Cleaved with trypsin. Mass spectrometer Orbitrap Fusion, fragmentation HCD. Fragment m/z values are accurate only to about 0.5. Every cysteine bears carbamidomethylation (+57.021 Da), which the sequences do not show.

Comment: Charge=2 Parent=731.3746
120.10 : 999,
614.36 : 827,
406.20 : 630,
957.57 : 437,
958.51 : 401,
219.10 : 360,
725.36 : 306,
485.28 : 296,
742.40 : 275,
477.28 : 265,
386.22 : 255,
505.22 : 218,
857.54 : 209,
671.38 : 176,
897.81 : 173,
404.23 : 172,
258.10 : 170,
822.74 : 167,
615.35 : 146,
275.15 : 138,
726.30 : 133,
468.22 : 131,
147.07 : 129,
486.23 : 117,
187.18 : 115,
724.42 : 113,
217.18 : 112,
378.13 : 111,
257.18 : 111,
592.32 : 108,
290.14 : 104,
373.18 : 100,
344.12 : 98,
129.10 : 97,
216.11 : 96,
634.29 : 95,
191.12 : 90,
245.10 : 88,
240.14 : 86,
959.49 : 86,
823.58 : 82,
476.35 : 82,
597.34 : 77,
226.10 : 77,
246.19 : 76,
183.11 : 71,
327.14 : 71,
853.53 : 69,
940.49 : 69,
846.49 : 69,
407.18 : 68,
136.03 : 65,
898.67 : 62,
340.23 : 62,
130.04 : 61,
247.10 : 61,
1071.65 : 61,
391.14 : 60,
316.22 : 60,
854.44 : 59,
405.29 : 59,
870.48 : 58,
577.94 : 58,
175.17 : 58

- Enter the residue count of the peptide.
  12 residues in total.

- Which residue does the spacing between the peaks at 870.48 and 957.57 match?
  The two peaks differ by 87.09; this matches serine (S), residue mass 87.03.

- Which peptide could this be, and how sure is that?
  [Gln->pyro-Glu]-QFFVSQQPIEQK (99%)

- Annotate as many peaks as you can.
  120.10 -> Imm-F; 614.36 -> y5; 406.20 -> b3; 957.57 -> y8; 725.36 -> y6-NH3; 742.40 -> y6; 477.28 -> a4; 386.22 -> y3-H2O; 505.22 -> b4; 404.23 -> y3; 258.10 -> y2-NH3; 615.35 -> y5 iso1; 275.15 -> y2; 726.30 -> y6-NH3 iso1; 147.07 -> y1; 724.42 -> y6-H2O; 378.13 -> a3; 257.18 -> y2-H2O; 592.32 -> b5; 129.10 -> y1-H2O; 597.34 -> y5-NH3; 853.53 -> y7-NH3; 940.49 -> y8-NH3; 407.18 -> b3 iso1; 405.29 -> y3 iso1; 870.48 -> y7

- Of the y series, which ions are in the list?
  y1, y2, y3, y5, y6, y7 and y8.